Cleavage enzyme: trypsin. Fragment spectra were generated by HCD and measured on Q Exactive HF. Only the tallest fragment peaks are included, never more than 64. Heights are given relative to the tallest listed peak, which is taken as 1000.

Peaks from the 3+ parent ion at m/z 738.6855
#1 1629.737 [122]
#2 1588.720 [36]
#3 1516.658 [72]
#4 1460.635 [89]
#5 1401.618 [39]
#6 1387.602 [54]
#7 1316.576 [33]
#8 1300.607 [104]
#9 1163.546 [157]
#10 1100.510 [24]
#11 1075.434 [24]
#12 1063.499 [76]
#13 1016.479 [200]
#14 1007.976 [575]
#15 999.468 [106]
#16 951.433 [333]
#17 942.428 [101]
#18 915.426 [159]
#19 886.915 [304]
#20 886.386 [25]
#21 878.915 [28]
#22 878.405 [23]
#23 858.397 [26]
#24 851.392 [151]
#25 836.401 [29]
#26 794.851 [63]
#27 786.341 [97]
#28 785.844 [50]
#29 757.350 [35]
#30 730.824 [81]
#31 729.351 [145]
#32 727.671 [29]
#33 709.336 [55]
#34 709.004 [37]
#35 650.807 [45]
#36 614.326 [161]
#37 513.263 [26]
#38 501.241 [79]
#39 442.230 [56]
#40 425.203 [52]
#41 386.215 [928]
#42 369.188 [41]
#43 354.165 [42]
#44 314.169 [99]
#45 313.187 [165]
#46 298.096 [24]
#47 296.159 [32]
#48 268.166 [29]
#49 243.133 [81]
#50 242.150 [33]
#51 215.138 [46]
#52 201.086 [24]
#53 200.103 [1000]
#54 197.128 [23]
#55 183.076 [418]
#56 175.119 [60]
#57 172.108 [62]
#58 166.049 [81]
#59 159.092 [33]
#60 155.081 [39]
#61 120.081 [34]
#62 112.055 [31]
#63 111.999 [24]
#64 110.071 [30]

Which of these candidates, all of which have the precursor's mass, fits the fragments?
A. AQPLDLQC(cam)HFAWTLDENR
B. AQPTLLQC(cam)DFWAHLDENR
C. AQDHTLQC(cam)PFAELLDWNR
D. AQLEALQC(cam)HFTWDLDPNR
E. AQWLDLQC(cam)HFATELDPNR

AQLEALQC(cam)HFTWDLDPNR, choice D. Ion types: b and y; matched: 4 for A, 3 for B, 3 for C, 21 for D and 7 for E.

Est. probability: 0.99
Peaks accounted for: y1 175.119 | y3 386.215 | y4 501.241 | y5 614.326 | y6 729.351 | y7 915.426 | y8 1016.479 | y9 1163.546 | y10 1300.607 | y10++ 650.807 | y11 1460.635 | y11++ 730.824 | y12++ 794.851 | y13++ 851.392 | y14++ 886.915 | y15++ 951.433 | y16++ 1007.976 | b2 200.103 | b3 313.187 | b4 442.230 | b5 513.263 | y3-NH3 369.188 | y12-H2O++ 785.844 | y12-NH3++ 786.341 | y14-NH3++ 878.405 | y15-H2O++ 942.428 | y17-NH3++ 1063.499 | b2-NH3 183.076 | b3-NH3 296.159 | b4-NH3 425.203 | a2 172.108 | internal-EA 201.086 | internal-LE-CO 215.138 | internal-QL 242.150 | internal-LE 243.133 | internal-C(cam)H 298.096 | internal-LEA 314.169 | Imm-H 110.071 | Imm-F 120.081 | Imm-W 159.092